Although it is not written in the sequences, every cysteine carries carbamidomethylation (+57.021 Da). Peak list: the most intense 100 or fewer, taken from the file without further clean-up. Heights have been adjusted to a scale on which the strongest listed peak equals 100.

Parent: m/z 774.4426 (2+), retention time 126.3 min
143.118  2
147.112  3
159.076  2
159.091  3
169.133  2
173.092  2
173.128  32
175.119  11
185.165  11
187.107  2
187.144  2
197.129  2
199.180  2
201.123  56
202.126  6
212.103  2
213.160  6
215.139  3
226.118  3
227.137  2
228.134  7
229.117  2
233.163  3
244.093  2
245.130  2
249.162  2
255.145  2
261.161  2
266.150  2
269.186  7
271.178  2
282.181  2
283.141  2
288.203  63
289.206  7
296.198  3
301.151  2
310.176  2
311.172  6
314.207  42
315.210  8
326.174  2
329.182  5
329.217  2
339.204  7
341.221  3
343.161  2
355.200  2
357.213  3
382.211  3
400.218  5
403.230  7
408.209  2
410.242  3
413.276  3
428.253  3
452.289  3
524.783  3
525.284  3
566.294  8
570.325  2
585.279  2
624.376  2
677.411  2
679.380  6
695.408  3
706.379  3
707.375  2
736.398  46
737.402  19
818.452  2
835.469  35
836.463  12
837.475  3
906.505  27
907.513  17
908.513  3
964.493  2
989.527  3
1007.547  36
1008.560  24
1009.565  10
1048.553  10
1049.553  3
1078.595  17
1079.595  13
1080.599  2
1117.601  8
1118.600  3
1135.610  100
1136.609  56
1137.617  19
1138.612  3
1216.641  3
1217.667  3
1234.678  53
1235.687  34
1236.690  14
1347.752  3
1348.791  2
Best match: SLIVGATAVGLYDLR
Certainty: 0.99
Mods: none | Chemical formula: C70H118N18O21 | Calculated mass: 1546.8719 Da | Precursor error: -0.8 ppm | Bonds covered: 13 of 14 | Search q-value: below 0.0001 | Protein: Adenylate/guanylate cyclase domain-containing protein (B9G79_06105, A0A1Z3N6U3) | Location: 461-475 | Organism: Bdellovibrio bacteriovorus | Measured neutral mass: 1546.871 Da
Ions assigned:
175.119: y1 +R
288.203: y2 +L
403.230: y3 +D
566.294: y4 +Y
679.380: y5 +L
736.398: y6 +G
835.469: y7 +V
906.505: y8 +A
1007.547: y9 +T
1078.595: y10 +A
1135.610: y11 +G
1234.678: y12 +V
1347.752: y13 +I
201.123: b2 +SL
314.207: b3 +I
413.276: b4 +V
271.178: y2-NH3
1117.601: y11-H2O
296.198: b3-H2O
452.289: b5-H2O
624.376: b7-H2O
695.408: b8-H2O
173.128: a2
173.092: int(AT)
185.165: int(IV-CO)
213.160: int(IV)
228.134: int(VGA)
229.117: int(DL)
301.151: int(GATA)
329.182: int(VGAT)
341.221: int(IVGA)
202.126: b2 isotope
289.206: y2 isotope
315.210: b3 isotope
737.402: y6 isotope
907.513: y8 isotope
908.513: y8 2nd isotope
1079.595: y10 isotope
1080.599: y10 2nd isotope
1118.600: y11-H2O isotope
1136.609: y11 isotope
1137.617: y11 2nd isotope
1138.612: y11 3rd isotope
1235.687: y12 isotope
1236.690: y12 2nd isotope

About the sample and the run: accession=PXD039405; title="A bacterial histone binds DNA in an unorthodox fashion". Experimental condition: organism: Bdellovibrio bacteriovorus; material: cells; extract: whole cell extract; method: Q Exactive, HCD, 120 min gradient. The digest was prepared with trypsin. The technique used to fragment the peptides was HCD.